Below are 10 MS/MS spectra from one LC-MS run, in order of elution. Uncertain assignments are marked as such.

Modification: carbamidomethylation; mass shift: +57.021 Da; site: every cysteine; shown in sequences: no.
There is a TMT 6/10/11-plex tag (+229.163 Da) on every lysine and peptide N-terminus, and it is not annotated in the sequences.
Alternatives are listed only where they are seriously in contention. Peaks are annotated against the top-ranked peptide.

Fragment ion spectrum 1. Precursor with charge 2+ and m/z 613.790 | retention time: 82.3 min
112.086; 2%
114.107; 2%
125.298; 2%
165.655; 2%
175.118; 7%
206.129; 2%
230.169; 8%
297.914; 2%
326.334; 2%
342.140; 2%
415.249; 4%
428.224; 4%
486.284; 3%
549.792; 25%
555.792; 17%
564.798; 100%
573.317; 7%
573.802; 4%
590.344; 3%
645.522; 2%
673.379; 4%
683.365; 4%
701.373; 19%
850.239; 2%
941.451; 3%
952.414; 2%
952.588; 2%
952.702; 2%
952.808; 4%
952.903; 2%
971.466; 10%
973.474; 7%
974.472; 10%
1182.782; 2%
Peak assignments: 175.118 [y(1)]; 415.249 [b(3)]; 486.284 [b(4)]; 573.317 [b(5)]; 701.373 [b(6)]; 428.224 [y(4)-H3PO4]; 683.365 [b(6)-H2O]; 673.379 [a(6)]; 564.798 [parent-H3PO4²⁺]; 112.086 [immonium R-NH3]; 230.169 [whole tag]
Peptide call: GGAASQPS(ph)SR 50%; GGAASQPSS(ph)R 50%

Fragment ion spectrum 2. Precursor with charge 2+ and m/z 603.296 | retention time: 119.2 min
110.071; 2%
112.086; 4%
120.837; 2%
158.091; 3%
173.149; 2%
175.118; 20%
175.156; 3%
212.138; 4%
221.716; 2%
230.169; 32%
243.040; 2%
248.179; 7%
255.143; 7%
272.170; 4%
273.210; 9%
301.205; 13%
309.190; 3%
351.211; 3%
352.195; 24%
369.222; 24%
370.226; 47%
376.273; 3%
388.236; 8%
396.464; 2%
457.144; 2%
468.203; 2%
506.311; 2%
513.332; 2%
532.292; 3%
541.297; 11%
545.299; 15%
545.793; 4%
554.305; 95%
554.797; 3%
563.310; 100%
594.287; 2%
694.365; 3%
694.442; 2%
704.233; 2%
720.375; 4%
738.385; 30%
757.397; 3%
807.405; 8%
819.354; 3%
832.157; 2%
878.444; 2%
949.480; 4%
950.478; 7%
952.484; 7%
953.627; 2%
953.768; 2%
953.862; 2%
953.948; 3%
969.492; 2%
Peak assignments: 175.118 [y(1)]; 272.170 [y(2)]; 369.222 [y(3)]; 738.385 [y(7)]; 301.205 [b(1)]; 468.203 [b(2)]; 158.091 [y(1)-NH3]; 255.143 [y(2)-NH3]; 351.211 [y(3)-H2O]; 352.195 [y(3)-NH3]; 720.375 [y(7)-H2O]; 807.405 [y(8)-H3PO4]; 370.226 [b(2)-H3PO4]; 819.354 [b(6)-H2O]; 273.210 [a(1)]; 554.305 [parent-H3PO4²⁺]; 594.287 [parent-H2O²⁺]; 112.086 [immonium R-NH3]; 230.169 [whole tag]
Peptide call: AS(ph)PNGTPPR 95%

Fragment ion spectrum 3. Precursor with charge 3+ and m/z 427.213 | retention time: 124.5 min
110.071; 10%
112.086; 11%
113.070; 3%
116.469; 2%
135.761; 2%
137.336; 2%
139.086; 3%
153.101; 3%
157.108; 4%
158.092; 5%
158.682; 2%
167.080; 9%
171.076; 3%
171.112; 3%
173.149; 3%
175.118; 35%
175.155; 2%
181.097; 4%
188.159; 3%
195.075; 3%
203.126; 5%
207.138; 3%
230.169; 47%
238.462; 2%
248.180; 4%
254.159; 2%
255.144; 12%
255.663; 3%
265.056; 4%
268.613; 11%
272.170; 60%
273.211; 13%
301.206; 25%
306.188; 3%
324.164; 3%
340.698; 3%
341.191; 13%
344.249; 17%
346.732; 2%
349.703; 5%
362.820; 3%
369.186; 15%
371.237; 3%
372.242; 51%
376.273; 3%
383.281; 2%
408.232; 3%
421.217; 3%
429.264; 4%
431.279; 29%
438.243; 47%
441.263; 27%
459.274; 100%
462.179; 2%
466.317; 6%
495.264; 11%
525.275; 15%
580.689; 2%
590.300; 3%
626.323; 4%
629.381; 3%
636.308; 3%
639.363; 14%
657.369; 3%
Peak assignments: 175.118 [y(1)]; 272.170 [y(2)]; 268.613 [y(4)²⁺]; 301.206 [b(1)]; 372.242 [b(2)]; 459.274 [b(3)]; 657.369 [b(5)]; 157.108 [y(1)-H2O]; 158.092 [y(1)-NH3]; 254.159 [y(2)-H2O]; 255.144 [y(2)-NH3]; 341.191 [y(3)-H3PO4]; 438.243 [y(4)-H3PO4]; 525.275 [y(5)-H3PO4]; 626.323 [y(6)-H3PO4]; 441.263 [b(3)-H2O]; 639.363 [b(5)-H2O]; 273.211 [a(1)]; 344.249 [a(2)]; 431.279 [a(3)]; 629.381 [a(5)]; 265.056 [PS(ph) internal]; 112.086 [immonium R-NH3]; 230.169 [whole tag]
Peptide call: AASPTSPS(ph)PR 99%

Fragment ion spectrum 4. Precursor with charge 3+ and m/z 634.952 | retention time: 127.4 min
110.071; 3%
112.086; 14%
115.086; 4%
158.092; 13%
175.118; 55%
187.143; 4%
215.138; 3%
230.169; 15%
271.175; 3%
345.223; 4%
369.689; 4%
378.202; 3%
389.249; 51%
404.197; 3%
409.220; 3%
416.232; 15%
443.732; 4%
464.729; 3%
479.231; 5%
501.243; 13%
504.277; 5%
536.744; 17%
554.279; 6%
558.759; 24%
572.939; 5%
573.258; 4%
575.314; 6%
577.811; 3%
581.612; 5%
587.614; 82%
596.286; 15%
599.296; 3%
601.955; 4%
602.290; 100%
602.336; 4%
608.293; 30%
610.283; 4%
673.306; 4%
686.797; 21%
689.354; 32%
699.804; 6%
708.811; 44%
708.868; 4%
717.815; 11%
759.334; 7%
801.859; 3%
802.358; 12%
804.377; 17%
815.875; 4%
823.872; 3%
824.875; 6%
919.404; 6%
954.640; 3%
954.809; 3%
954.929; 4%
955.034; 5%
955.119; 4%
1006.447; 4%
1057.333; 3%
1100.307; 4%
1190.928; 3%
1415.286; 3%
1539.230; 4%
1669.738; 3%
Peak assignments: 175.118 [y(1)]; 389.249 [y(3)]; 504.277 [y(4)]; 575.314 [y(5)]; 689.354 [y(6)]; 804.377 [y(7)]; 919.404 [y(8)]; 1006.447 [y(9)]; 610.283 [y(11)²⁺]; 416.232 [b(2)]; 158.092 [y(1)-NH3]; 271.175 [y(2)-NH3]; 573.258 [y(10)-NH3²⁺]; 443.732 [b(7)-H3PO4²⁺]; 501.243 [b(8)-H3PO4²⁺]; 558.759 [b(9)-H3PO4²⁺]; 708.811 [b(12)-H3PO4²⁺]; 759.334 [b(13)-H3PO4²⁺]; 815.875 [b(14)-H3PO4²⁺]; 602.290 [parent-H3PO4³⁺]; 187.143 [TI-CO internal]; 215.138 [TI internal]; 112.086 [immonium R-NH3]; 230.169 [whole tag]
Peptide call: GETS(ph)GRSDDNADTIR 60%; GET(ph)SGRSDDNADTIR 25%; GETSGRS(ph)DDNADTIR 10%

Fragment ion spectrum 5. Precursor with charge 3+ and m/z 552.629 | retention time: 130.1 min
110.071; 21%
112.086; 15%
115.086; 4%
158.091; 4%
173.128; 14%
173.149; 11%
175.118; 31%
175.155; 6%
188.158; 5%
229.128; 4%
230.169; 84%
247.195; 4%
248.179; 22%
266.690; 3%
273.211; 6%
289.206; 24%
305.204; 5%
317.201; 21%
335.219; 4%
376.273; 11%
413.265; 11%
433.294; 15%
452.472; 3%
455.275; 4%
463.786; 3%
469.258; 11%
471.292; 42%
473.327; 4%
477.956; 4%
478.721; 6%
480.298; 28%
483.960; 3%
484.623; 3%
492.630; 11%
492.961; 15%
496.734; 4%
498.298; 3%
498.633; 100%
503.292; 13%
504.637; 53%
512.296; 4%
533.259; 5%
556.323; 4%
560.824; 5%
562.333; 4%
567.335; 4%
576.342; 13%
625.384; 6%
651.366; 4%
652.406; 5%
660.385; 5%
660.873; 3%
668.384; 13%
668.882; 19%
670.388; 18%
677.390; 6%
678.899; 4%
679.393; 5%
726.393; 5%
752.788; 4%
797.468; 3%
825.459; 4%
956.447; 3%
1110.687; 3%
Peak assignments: 175.118 [y(1)]; 266.690 [y(2)²⁺]; 335.219 [y(3)²⁺]; 413.265 [y(5)²⁺]; 463.786 [y(6)²⁺]; 317.201 [b(1)]; 158.091 [y(1)-NH3]; 652.406 [y(3)-NH3]; 455.275 [y(6)-NH3²⁺]; 533.259 [b(3)-H3PO4]; 289.206 [a(1)]; 110.071 [immonium H]; 112.086 [immonium R-NH3]; 230.169 [whole tag]
Peptide call: SM(ox)S(ph)VTGVHKR 90%; S(ph)M(ox)SVTGVHKR 5%

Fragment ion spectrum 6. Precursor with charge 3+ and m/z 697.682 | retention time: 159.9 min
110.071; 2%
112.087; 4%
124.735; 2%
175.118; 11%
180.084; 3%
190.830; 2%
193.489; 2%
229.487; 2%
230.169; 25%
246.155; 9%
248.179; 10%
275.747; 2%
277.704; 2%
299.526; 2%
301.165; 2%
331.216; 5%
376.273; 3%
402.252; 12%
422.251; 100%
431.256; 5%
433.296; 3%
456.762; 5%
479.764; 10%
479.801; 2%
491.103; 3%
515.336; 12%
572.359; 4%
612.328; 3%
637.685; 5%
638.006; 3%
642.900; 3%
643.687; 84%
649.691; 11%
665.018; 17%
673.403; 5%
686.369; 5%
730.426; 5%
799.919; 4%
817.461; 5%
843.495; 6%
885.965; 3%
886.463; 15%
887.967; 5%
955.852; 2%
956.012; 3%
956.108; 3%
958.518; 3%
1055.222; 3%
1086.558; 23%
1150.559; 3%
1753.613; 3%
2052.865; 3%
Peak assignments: 175.118 [y(1)]; 246.155 [y(2)]; 331.216 [b(1)]; 402.252 [b(2)]; 515.336 [b(3)]; 572.359 [b(4)]; 673.403 [b(5)]; 730.426 [b(6)]; 817.461 [b(7)]; 1150.559 [b(10)]; 843.495 [y(6)-H3PO4]; 422.251 [y(6)-H3PO4²⁺]; 958.518 [y(7)-H3PO4]; 479.764 [y(7)-H3PO4²⁺]; 1086.558 [b(10)-CH4SO]; 665.018 [parent-H3PO4³⁺]; 112.087 [immonium R-NH3]; 230.169 [whole tag]
Peptide call: TALGTGSM(ox)ADGNKS(ph)AR 99%

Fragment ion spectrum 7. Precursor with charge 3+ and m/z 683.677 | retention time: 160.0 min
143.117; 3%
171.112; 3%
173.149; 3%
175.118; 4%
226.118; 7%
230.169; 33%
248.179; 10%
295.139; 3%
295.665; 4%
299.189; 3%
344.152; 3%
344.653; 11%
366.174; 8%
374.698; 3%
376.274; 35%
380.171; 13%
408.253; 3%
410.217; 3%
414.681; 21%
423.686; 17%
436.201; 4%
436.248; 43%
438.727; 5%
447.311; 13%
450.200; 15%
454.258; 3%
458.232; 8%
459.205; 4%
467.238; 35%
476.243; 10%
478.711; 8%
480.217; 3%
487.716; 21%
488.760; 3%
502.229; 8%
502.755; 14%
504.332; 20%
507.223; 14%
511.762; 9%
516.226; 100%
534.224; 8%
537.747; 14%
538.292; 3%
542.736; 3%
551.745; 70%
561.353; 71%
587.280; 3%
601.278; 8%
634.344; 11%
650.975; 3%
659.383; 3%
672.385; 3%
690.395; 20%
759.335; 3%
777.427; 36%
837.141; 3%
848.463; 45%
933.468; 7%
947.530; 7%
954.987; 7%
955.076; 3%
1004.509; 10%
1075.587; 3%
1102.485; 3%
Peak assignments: 376.274 [y(1)]; 447.311 [y(2)]; 504.332 [y(3)]; 561.353 [y(4)]; 690.395 [y(5)]; 777.427 [y(6)]; 848.463 [y(7)]; 947.530 [y(8)]; 1075.587 [y(10)]; 538.292 [y(10)²⁺]; 534.224 [b(2)]; 344.653 [b(4)²⁺]; 759.335 [b(5)]; 380.171 [b(5)²⁺]; 423.686 [b(6)²⁺]; 459.205 [b(7)²⁺]; 487.716 [b(8)²⁺]; 516.226 [b(9)²⁺]; 1102.485 [b(10)]; 551.745 [b(10)²⁺]; 601.278 [b(11)²⁺]; 672.385 [y(5)-H2O]; 436.248 [b(2)-H3PO4]; 295.665 [b(4)-H3PO4²⁺]; 374.698 [b(6)-H3PO4²⁺]; 414.681 [b(6)-H2O²⁺]; 410.217 [b(7)-H3PO4²⁺]; 450.200 [b(7)-H2O²⁺]; 438.727 [b(8)-H3PO4²⁺]; 478.711 [b(8)-H2O²⁺]; 933.468 [b(9)-H3PO4]; 467.238 [b(9)-H3PO4²⁺]; 507.223 [b(9)-H2O²⁺]; 1004.509 [b(10)-H3PO4]; 502.755 [b(10)-H3PO4²⁺]; 542.736 [b(10)-H2O²⁺]; 143.117 [AV-CO internal]; 171.112 [AV internal]; 226.118 [PGA internal]; 230.169 [whole tag]
Peptide call: S(ph)HPGASAGGAVASEGGAK 99%

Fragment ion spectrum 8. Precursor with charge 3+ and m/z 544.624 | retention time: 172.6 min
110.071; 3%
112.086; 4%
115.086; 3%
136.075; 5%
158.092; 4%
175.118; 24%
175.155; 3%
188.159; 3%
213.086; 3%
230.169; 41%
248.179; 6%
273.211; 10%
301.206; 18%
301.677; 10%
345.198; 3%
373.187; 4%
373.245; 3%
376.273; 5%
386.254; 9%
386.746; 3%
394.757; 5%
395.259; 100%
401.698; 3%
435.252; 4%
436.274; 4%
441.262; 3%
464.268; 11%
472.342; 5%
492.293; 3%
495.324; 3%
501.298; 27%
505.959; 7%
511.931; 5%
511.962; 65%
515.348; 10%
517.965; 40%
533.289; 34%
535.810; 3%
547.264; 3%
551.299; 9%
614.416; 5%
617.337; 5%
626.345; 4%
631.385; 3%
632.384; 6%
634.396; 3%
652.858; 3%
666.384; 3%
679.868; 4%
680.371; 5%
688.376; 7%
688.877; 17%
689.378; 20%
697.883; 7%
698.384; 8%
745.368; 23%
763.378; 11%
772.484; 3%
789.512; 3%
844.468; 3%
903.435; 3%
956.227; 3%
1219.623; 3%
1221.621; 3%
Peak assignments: 175.118 [y(1)]; 789.512 [y(5)]; 395.259 [y(5)²⁺]; 501.298 [y(7)²⁺]; 301.206 [b(1)]; 464.268 [b(2)]; 158.092 [y(1)-NH3]; 515.348 [y(2)-NH3]; 614.416 [y(3)-NH3]; 772.484 [y(5)-NH3]; 386.254 [y(5)-H2O²⁺]; 386.746 [y(5)-NH3²⁺]; 492.293 [y(7)-H2O²⁺]; 535.810 [y(8)-H3PO4²⁺]; 617.337 [y(9)-H3PO4²⁺]; 533.289 [b(3)-H3PO4]; 745.368 [b(5)-H3PO4]; 903.435 [b(7)-H3PO4]; 273.211 [a(1)]; 436.274 [a(2)]; 511.962 [parent-H3PO4³⁺]; 213.086 [PD internal]; 112.086 [immonium R-NH3]; 136.075 [immonium Y]; 230.169 [whole tag]
Peptide call: AYS(ph)PDGTVKR 99%

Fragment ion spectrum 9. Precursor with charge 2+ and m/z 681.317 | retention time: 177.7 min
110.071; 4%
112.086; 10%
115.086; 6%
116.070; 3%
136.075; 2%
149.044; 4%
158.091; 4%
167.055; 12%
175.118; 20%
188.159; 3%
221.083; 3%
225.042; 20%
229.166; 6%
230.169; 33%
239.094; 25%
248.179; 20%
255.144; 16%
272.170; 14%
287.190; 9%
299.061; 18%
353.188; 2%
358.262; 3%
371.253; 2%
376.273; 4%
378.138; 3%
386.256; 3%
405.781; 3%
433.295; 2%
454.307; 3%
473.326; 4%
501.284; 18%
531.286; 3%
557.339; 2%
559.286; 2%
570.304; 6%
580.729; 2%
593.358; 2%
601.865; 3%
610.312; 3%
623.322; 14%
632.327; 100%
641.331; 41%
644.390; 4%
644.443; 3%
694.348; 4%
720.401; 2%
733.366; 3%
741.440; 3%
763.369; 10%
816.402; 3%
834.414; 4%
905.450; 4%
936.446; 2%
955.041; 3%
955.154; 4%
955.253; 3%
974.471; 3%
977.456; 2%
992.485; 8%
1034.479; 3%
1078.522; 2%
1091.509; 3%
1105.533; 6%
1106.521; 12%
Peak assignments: 175.118 [y(1)]; 272.170 [y(2)]; 531.286 [y(5)]; 694.348 [y(6)]; 287.190 [b(1)]; 386.256 [b(2)]; 501.284 [b(3)]; 158.091 [y(1)-NH3]; 255.144 [y(2)-NH3]; 763.369 [y(7)-H3PO4]; 977.456 [y(9)-H3PO4]; 570.304 [b(4)-H3PO4]; 733.366 [b(5)-H3PO4]; 834.414 [b(6)-H3PO4]; 905.450 [b(7)-H3PO4]; 992.485 [b(8)-H3PO4]; 358.262 [a(2)]; 632.327 [parent-H3PO4²⁺]; 112.086 [immonium R-NH3]; 136.075 [immonium Y]; 230.169 [whole tag]
Peptide call: GVDS(ph)YTASPR 99%

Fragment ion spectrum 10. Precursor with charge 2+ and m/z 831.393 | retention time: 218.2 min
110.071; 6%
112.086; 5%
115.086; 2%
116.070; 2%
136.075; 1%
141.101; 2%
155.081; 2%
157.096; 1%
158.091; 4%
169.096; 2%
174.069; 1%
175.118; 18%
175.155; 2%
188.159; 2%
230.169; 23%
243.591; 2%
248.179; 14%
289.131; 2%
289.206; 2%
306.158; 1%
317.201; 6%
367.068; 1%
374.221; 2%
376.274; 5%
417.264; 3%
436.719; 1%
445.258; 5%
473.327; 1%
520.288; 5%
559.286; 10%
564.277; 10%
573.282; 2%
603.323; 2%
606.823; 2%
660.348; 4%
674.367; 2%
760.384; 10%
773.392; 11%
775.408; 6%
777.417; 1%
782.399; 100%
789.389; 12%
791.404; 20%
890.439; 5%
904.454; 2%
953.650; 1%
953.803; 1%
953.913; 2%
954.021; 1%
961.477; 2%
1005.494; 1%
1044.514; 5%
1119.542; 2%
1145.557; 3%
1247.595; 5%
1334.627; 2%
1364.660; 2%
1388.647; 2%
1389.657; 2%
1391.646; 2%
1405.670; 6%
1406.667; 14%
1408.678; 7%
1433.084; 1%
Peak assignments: 175.118 [y(1)]; 306.158 [y(2)]; 520.288 [y(4)]; 317.201 [b(1)]; 374.221 [b(2)]; 445.258 [b(3)]; 660.348 [b(5)]; 789.389 [b(6)]; 890.439 [b(7)]; 961.477 [b(8)]; 158.091 [y(1)-NH3]; 289.131 [y(2)-NH3]; 603.323 [y(5)-H3PO4]; 674.367 [y(6)-H3PO4]; 775.408 [y(7)-H3PO4]; 904.454 [y(8)-H3PO4]; 1005.494 [y(9)-H3PO4]; 1119.542 [y(10)-H3PO4]; 1247.595 [y(12)-H3PO4]; 1044.514 [b(9)-H3PO4]; 1145.557 [b(10)-H3PO4]; 289.206 [a(1)]; 417.264 [a(3)]; 782.399 [parent-H3PO4²⁺]; 112.086 [immonium R-NH3]; 230.169 [whole tag]
Peptide call: SGANTETAT(ph)TLMR 99%

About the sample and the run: Source organism: Chlamydomonas reinhardtii. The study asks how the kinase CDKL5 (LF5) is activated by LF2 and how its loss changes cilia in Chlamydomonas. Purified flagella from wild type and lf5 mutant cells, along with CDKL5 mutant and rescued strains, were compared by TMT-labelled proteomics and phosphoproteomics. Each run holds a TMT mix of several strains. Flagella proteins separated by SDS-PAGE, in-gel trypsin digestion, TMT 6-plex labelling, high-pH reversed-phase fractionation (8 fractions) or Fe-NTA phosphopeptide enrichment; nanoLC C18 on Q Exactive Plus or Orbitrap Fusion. The sample: method: TMT 6-plex, Q Exactive Plus. Proteins were proteolysed with trypsin. Precursor fragmentation: HCD.